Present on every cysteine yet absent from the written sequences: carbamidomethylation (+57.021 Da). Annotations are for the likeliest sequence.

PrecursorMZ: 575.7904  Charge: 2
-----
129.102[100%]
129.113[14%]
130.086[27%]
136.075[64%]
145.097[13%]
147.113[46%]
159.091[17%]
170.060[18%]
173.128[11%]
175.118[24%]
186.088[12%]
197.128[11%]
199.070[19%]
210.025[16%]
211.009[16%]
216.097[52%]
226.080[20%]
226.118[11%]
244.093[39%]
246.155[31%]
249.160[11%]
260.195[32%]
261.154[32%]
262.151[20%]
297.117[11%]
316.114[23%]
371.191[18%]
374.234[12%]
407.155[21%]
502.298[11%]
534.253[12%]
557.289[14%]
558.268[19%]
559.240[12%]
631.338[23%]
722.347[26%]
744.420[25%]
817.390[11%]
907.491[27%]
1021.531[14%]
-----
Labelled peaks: [(129.102, "y1-H2O"), (136.075, "imm(Y)"), (216.097, "a2"), (147.113, "y1"), (244.093, "b2"), (261.154, "y2"), (130.086, "y1-NH3"), (907.491, "y7"), (744.420, "y6"), (631.338, "y5"), (407.155, "b3"), (226.080, "b2-H2O"), (371.191, "internal-IEQ"), (534.253, "internal-YIEQ"), (374.234, "y3"), (502.298, "y4")]
Sequence: NEYIEQINK (prob. 99%)
Formula: C50H79N13O18; Mass error: -0.3 ppm; Explained intensity: 56%; Measured neutral mass: 1149.566 Da; Order not shown by the fragments: N1-E2

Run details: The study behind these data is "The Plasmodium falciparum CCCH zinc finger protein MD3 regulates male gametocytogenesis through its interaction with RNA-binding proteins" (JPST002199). The study asks how the CCCH zinc finger protein MD3 controls male gametocyte development in Plasmodium falciparum. Proximity labelling (BioID) of MD3 in gametocytes, followed by mass spectrometry of the biotinylated proteins, was used to map its interaction network. Sample details: organism: Plasmodium falciparum. Cleaved with trypsin. Spectra were acquired by HCD fragmentation.